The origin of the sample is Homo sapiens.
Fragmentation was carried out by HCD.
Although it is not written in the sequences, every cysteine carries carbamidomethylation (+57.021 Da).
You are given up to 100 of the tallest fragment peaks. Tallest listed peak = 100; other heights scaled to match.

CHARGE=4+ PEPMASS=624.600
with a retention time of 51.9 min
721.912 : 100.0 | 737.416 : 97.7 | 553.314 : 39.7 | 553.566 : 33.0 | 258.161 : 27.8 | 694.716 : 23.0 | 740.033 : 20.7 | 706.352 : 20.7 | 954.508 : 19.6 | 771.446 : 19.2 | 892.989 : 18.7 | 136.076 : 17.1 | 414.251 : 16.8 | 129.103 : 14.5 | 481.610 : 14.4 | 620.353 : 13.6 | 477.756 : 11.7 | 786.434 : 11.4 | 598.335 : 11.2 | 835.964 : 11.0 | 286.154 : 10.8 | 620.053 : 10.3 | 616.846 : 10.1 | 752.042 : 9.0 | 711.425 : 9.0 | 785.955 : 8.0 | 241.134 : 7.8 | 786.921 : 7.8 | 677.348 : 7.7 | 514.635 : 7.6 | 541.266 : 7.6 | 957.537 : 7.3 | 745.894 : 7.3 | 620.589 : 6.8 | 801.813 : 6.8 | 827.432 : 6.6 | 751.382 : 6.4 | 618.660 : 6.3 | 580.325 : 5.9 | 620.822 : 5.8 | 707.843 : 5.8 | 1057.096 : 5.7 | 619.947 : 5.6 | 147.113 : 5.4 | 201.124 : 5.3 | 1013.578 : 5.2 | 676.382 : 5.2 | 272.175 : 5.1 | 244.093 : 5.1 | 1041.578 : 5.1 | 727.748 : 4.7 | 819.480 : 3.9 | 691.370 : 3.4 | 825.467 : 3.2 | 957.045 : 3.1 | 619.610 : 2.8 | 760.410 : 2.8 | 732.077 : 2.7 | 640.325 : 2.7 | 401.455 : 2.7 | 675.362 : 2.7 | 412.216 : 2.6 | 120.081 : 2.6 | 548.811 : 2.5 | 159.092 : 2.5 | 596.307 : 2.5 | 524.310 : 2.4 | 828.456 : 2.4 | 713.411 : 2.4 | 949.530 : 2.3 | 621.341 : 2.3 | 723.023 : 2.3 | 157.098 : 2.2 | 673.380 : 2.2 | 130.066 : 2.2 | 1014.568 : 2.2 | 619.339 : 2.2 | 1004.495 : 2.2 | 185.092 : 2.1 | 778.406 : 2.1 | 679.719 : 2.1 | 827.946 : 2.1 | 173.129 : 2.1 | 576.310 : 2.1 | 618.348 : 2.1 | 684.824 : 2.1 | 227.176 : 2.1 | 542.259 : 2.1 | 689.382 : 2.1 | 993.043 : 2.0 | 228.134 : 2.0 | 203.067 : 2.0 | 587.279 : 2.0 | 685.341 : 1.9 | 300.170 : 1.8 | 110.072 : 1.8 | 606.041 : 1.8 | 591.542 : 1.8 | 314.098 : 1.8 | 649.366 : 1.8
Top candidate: KWVPSLNEVPLHYLKPNSFVK
Confidence: 99%
Monoisotopic mass: 2494.3737 Da
Backbone bonds with an ion: 13 of 20
Protein match: Mini-chromosome maintenance complex-binding protein (MCMBP, Q9BTE3)
Residues: 47-67
Precursor neutral mass: 2494.371 Da
Matched peaks: 721.912 -> y12(2+), 258.161 -> internal WV-28, 694.716 -> y18(3+), 954.508 -> b8, 771.446 -> y13(2+), 892.989 -> y15(2+), 136.076 -> Imm-Y, 414.251 -> b3, 129.103 -> y1-18, 481.610 -> y12(3+), 620.353 -> prec-17(4+), 477.756 -> b8(2+), 598.335 -> b5, 835.964 -> y14(2+), 286.154 -> internal WV, 616.846 -> y10(2+), 711.425 -> b6, 514.635 -> y13(3+), 541.266 -> internal PSLNE, 580.325 -> b5-18, 147.113 -> y1, 201.124 -> internal SL, 244.093 -> internal NE, 1041.578 -> y18(2+), 727.748 -> y19(3+), 819.480 -> y7, 691.370 -> y6, 825.467 -> b7, 412.216 -> internal PSLN, 120.081 -> Imm-F, 159.092 -> Imm-W, 713.411 -> y12-17(2+), 949.530 -> y16(2+), 157.098 -> internal PS-28, 673.380 -> y11(2+), 185.092 -> internal PS, 173.129 -> internal SL-28, 576.310 -> y5-18, 993.043 -> y17(2+), 228.134 -> internal LN, 110.072 -> Imm-H